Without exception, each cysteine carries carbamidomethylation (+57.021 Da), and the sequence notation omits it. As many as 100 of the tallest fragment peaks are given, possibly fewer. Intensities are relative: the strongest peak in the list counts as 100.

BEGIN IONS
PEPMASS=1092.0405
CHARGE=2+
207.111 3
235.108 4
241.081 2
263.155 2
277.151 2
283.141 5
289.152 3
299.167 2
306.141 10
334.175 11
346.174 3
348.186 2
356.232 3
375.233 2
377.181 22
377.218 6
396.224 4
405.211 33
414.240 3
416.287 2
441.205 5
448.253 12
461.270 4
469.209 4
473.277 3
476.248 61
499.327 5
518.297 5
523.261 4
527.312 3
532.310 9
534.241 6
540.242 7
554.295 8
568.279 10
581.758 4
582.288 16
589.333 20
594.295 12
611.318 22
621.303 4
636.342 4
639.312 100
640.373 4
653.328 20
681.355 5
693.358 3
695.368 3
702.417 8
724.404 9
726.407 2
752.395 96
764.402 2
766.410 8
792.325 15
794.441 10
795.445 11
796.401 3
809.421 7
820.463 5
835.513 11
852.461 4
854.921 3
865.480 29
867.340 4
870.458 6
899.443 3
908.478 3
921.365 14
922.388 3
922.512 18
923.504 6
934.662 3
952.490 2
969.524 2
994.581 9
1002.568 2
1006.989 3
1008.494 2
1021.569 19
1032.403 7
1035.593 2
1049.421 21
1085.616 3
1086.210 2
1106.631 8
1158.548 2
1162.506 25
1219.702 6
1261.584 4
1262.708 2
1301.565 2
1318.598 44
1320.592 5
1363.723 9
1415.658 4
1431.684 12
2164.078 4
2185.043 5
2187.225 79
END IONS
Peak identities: 207.111 -> internal YA-28 | 235.108 -> internal YA | 306.141 -> internal YAA | 334.175 -> b3 | 377.218 -> a4 | 405.211 -> b4 | 448.253 -> a5 | 469.209 -> internal YAAY | 476.248 -> b5 | 534.241 -> y4 | 581.758 -> y9^2+ | 611.318 -> a6 | 621.303 -> b6-18 | 639.312 -> b6 | 724.404 -> a7 | 752.395 -> b7 | 792.325 -> y6 | 865.480 -> b8 | 921.365 -> y7 | 1006.989 -> y17^2+ | 1021.569 -> b10 | 1032.403 -> y8-17 | 1049.421 -> y8 | 1162.506 -> y9 | 1261.584 -> y10 | 1262.708 -> b12 | 1301.565 -> y11-17 | 1318.598 -> y11 | 1431.684 -> y12
Call: AVYAAYILGVLQEEEEEEK (prob. 0.99)
Formula: C98H151N21O35
Theoretical neutral mass: 2182.0681 Da
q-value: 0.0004
Protein: Coiled-coil domain-containing protein 43 (Ccdc43, Q9CR29)
Residues: 36-54
Species: Mus musculus
Residues the ladder does not order: A1-V2, E16-K19

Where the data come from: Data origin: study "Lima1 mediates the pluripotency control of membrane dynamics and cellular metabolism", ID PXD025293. The sample material stems from Mus musculus. Proximity-biotinylated lysates (1 mg) digested with LysC/trypsin; biotinylated peptides enriched with anti-biotin antibody beads; C18 Stage tips; nanoElute C18 90 min gradient; timsTOF Pro positive mode PASEF. Sample details: treatment: proximity-dependent biotinylation of Lima1 interactors; extract: anti-biotin antibody enrichment of biotinylated peptides. Peptides were produced with trypsin as the protease. Recorded on timsTOF Pro. Fragment m/z values are singly charged equivalents where a charge could be assigned, and as recorded otherwise.